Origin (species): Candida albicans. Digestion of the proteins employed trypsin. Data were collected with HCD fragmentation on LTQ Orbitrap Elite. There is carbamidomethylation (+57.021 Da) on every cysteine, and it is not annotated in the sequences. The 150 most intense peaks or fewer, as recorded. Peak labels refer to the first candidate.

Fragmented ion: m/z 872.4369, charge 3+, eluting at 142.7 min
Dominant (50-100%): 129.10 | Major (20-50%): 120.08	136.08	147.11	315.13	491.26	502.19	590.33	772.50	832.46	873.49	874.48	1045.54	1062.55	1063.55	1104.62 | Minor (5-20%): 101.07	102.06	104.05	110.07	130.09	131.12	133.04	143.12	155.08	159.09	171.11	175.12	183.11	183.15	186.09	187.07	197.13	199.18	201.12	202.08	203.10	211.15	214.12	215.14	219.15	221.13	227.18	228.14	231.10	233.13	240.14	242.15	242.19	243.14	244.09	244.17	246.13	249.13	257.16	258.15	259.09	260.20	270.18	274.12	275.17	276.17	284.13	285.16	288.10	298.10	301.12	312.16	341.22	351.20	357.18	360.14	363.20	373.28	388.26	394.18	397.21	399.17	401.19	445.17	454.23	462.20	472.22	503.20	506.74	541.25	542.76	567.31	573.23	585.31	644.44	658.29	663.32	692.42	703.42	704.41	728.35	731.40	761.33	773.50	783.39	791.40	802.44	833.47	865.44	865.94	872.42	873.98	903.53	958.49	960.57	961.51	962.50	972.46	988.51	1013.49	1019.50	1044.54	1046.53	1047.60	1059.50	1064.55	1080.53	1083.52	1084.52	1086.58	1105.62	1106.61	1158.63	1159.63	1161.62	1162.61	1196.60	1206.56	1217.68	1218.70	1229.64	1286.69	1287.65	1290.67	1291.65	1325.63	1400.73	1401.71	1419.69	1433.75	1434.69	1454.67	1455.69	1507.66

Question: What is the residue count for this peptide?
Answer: 23 amino acid residues.

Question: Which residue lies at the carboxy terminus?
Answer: Arginine (R).

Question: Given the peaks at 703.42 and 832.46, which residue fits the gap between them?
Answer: The gap is 129.04, which matches glutamate (E), residue mass 129.04.

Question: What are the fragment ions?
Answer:
- imm(Q), 101.07
- imm(E), 102.06
- y1, 175.12
- b2, 202.08
- b4 2+, 214.12
- y2, 276.17
- internal-NDA, 301.12
- internal-IVQ, 341.22
- internal-LNE, 357.18
- internal-TEE, 360.14
- y3, 363.20
- internal-PLNE, 454.23
- y4, 491.26
- b9 2+, 506.74
- y5, 590.33
- b12 2+, 663.32
- y6, 703.42
- y7, 832.46
- y7 iso1, 833.47
- y8, 961.51
- y17-H2O 2+, 972.46
- b18 2+, 1013.49
- y9-H2O, 1044.54
- y9-NH3, 1045.54
- y9-NH3 iso1, 1046.53
- y9, 1062.55
- y9 iso1, 1063.55
- y9 iso2, 1064.55
- b10, 1083.52
- b10 iso1, 1084.52
- y10, 1161.62
- b11, 1196.60
- y11, 1290.67
- b12, 1325.63
- y12-H2O, 1401.71
- y12, 1419.69
- b13, 1454.67
- b13 iso1, 1455.69

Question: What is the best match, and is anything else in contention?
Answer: NSKPLNENDALEEVTEEIVQSTR (confidence 99%)

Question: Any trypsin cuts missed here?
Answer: None were missed.

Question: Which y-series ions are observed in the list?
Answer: y1, y2, y3, y4, y5, y6, y7, y8, y9, y10, y11 and y12.

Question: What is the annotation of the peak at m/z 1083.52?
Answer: m/z 1083.52 is b10: the first 10 residues (NSKPLNENDA), charge 1+.